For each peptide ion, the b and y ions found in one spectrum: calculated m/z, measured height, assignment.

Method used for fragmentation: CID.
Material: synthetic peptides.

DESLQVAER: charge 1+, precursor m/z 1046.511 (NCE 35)
  332.109 0.010 [b3]
  672.320 0.020 [b6]
  715.410 0.030 [y6]
  802.442 0.490 [y7]
  872.400 0.020 [b8]
  931.484 1.000 [y8]

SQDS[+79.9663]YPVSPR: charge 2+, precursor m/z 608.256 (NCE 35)
  175.119 0.020 [y1]
  216.098 0.050 [b2]
  272.172 0.110 [y2]
  331.125 0.010 [b3]
  359.204 0.270 [y3]
  359.698 0.050 [y6²⁺]
  443.197 0.100 [y7²⁺]
  498.123 0.130 [b4]
  500.710 0.130 [y8²⁺]
  555.325 1.000 [y5]
  564.740 0.100 [y9²⁺]
  661.187 0.130 [b5]
  718.388 0.170 [y6]
  857.308 0.100 [b7]
  944.340 0.030 [b8]
  1000.414 0.090 [y8]
  1041.392 0.020 [b9]

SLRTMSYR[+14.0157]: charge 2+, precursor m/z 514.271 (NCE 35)
  189.135 1.000 [y1]
  201.123 0.070 [b2]
  229.640 0.140 [b4²⁺]
  285.639 0.020 [y4²⁺]
  295.160 0.010 [b5²⁺]
  336.163 0.010 [y5²⁺]
  352.198 0.080 [y2]
  357.224 0.180 [b3]
  414.213 0.190 [y6²⁺]
  420.208 0.030 [b7²⁺]
  439.230 0.180 [y3]
  458.272 0.140 [b4]
  470.755 0.120 [y7²⁺]
  570.270 0.250 [y4]
  589.313 0.070 [b5]
  671.318 0.670 [y5]
  676.345 0.150 [b6]
  827.419 0.040 [y6]
  839.408 0.470 [b7]

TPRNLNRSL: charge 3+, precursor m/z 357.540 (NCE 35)
  132.102 0.020 [y1]
  199.108 0.010 [b2]
  219.134 0.030 [y2]
  235.130 0.030 [b4²⁺]
  245.143 0.020 [y4²⁺]
  291.672 0.130 [b5²⁺]
  301.685 0.110 [y5²⁺]
  348.693 0.080 [b6²⁺]
  375.235 0.120 [y3]
  426.744 0.050 [b7²⁺]
  436.757 0.210 [y7²⁺]
  469.252 0.120 [b4]
  470.260 0.170 [b8²⁺]
  485.283 1.000 [y8²⁺]
  489.278 0.350 [y4]
  582.336 0.020 [b5]
  602.362 0.010 [y5]

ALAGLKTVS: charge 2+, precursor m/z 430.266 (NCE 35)
  185.128 0.350 [b2]
  205.118 0.020 [y2]
  256.166 0.110 [b3]
  306.166 0.010 [y3]
  313.187 0.070 [b4]
  338.205 0.070 [y7²⁺]
  377.745 0.130 [b8²⁺]
  394.747 0.050 [y8²⁺]
  547.345 0.070 [y5]
  554.366 0.070 [b6]
  604.366 0.270 [y6]
  655.414 0.050 [b7]
  675.404 1.000 [y7]
  754.482 0.490 [b8]

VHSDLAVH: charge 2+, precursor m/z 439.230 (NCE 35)
  156.077 0.280 [y1]
  220.100 0.230 [b4²⁺]
  237.135 0.740 [b2]
  255.145 0.060 [y2]
  324.167 0.070 [b3]
  326.182 0.030 [y3]
  389.696 0.630 [y7²⁺]
  552.278 0.010 [b5]
  554.293 0.060 [y5]
  623.315 0.100 [b6]
  641.325 1.000 [y6]
  722.383 0.290 [b7]

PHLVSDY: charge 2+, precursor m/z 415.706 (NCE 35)
  182.081 0.670 [y1]
  235.119 0.230 [b2]
  297.108 0.270 [y2]
  325.169 0.120 [b6²⁺]
  348.203 0.150 [b3]
  384.140 0.440 [y3]
  447.271 0.640 [b4]
  483.209 0.170 [y4]
  534.303 0.220 [b5]
  596.293 0.040 [y5]
  649.330 1.000 [b6]

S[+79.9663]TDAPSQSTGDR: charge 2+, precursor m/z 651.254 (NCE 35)
  269.053 0.090 [b2]
  290.146 0.010 [y2]
  347.167 0.050 [y3]
  384.080 0.260 [b3]
  424.199 0.080 [y8²⁺]
  448.215 0.060 [y4]
  455.117 0.210 [b4]
  459.717 0.180 [y9²⁺]
  517.231 0.030 [y10²⁺]
  535.247 0.150 [y5]
  639.202 0.010 [b6]
  663.306 0.030 [y6]
  750.338 0.040 [y7]
  767.261 0.040 [b7]
  847.390 1.000 [y8]
  854.293 0.010 [b8]
  918.428 0.190 [y9]
  1033.454 0.030 [y10]
  1127.389 0.010 [b11]